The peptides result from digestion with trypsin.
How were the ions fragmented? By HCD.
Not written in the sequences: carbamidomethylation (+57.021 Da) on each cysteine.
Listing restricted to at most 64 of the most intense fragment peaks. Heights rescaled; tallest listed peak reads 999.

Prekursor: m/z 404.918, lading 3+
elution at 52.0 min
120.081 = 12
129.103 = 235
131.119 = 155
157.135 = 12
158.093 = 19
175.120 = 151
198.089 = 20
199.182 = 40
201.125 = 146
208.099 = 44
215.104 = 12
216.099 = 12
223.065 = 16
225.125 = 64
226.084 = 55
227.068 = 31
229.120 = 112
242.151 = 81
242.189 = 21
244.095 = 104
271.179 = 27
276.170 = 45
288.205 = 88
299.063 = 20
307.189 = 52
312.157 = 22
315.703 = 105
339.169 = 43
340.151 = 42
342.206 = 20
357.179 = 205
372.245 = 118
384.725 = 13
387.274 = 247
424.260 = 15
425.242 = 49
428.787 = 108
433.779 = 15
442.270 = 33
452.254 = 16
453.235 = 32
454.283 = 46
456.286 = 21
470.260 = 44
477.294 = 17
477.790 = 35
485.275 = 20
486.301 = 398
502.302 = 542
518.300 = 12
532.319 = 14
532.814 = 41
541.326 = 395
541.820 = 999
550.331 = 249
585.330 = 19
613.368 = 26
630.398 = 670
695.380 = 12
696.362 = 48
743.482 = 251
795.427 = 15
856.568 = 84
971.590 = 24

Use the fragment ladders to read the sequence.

The precursor ion at m/z 404.918 carries charge 3+, so its neutral mass is 1211.732 Da.

y ions read from the C-terminal end; the starting point is water plus a proton (19.018):
y1 175.120: +156.102 = R
y2 288.205: +113.085 = L/I
y3 387.274: +99.069 = V
y4 502.302: +115.028 = D
y5 630.398: +128.096 = K
y6 743.482: +113.084 = L/I
y7 856.568: +113.086 = L/I
y8 971.590: +115.022 = D
The whole peptide (MH+) lies 241.15 above the last y ion, matching tentatively L/I + Q, order unknown

b series, N-terminal end first, starting from the mass of a proton (1.007):
b2 242.151: +241.144 = tentatively L/I + Q, order unknown
b3 357.179: +115.028 = D
b4 470.260: +113.081 = L/I

Partial sequence: {241.144}DLLKDVLR. Each L may be isoleucine.

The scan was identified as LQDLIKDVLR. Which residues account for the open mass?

241.144 Da is LQ, whose residues add up to 241.143.
Peptide mass: 1211.724 Da (calculated).

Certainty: firm
Labelled peaks: 541.820 is y9-NH3²⁺; 630.398 is y5; 502.302 is y4; 486.301 is y8²⁺; 541.326 is y9-H2O²⁺; 743.482 is y6; 550.331 is y9²⁺; 387.274 is y3; 357.179 is b3; 175.120 is y1; 201.125 is int DL-CO; 372.245 is y6²⁺; 229.120 is int DL; 428.787 is y7²⁺; 315.703 is y5²⁺; 244.095 is int QD; 288.205 is y2; 856.568 is y7; 242.151 is b2; 225.125 is b2-NH3; 307.189 is y5-NH3²⁺; 470.260 is b4; 339.169 is b3-H2O; 340.151 is b3-NH3; 477.790 is y8-NH3²⁺; 442.270 is a4; 453.235 is b4-NH3; 271.179 is y2-NH3; 613.368 is y5-NH3; 971.590 is y8; 456.286 is int IKDV; 242.189 is int IK; 485.275 is y4-NH3; 342.206 is int DLI; 158.093 is y1-NH3; 477.294 is y8-H2O²⁺; 452.254 is b4-H2O; 215.104 is int DV; 216.099 is int QD-CO